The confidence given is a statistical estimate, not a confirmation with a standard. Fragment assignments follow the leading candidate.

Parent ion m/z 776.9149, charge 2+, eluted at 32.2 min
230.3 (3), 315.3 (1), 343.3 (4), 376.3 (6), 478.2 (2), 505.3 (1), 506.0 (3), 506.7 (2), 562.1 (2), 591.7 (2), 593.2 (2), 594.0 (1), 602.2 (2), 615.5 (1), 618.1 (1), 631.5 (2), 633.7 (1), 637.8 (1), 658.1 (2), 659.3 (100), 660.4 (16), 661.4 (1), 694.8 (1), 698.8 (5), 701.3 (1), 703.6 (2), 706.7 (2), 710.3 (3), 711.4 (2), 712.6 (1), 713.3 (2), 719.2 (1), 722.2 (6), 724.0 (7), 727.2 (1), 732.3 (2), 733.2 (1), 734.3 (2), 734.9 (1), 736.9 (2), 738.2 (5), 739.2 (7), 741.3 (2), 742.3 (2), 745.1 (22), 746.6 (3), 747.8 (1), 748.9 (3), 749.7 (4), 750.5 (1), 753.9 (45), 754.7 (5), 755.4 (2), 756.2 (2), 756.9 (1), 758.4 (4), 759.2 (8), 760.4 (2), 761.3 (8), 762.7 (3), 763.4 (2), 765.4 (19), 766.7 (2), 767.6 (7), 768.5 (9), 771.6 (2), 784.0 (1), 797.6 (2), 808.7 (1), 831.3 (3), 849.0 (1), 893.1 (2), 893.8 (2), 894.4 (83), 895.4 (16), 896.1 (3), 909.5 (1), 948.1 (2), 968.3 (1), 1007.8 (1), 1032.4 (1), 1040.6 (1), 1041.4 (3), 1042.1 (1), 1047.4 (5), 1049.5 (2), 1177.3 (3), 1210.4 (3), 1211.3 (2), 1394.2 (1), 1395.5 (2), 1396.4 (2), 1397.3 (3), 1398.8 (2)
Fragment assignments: 376.3 y_1 +K[TMT6plex]; 659.3 y_4 +PGE; 831.3 y_6 +GD; 1047.4 y_8 +SE; 1210.4 y_9 +Y; 343.3 b_1 +[TMT6plex]-L; 593.2 b_3 +YS; 894.4 b_6 +EGD; 761.3 b_5-H2O; 660.4 y_4 isotope; 895.4 b_6 isotope; 1211.3 y_9 isotope
Rank 1: [TMT6plex]-LYSEGDPGEK[TMT6plex]
Confidence: 0.99
Alternative assignments: none in contention
Elemental formula: C63[13C]8H111N13[15N]2O23
Cleavages seen: 6 of 9
Order not fixed by the main ion series: G5-D6, P7-E9

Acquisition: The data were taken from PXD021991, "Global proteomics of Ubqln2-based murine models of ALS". Organisms in this study: Homo sapiens and Mus musculus. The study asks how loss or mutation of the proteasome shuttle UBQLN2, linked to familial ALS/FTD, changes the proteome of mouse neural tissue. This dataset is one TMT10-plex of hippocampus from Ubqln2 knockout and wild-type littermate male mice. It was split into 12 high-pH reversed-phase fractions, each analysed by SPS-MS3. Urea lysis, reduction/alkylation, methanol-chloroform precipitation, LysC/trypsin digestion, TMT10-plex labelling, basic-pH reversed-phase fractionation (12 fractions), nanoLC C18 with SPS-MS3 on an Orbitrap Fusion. Conditions of this sample: material: hippocampus; tmt channels: Ubqln2 knockout and wild type littermates mixed; method: TMT10-plex SPS-MS3, Orbitrap Fusion; fraction: 1. The digesting enzyme was trypsin. Fragmentation: CID. Fragment tolerance: 0.5 m/z.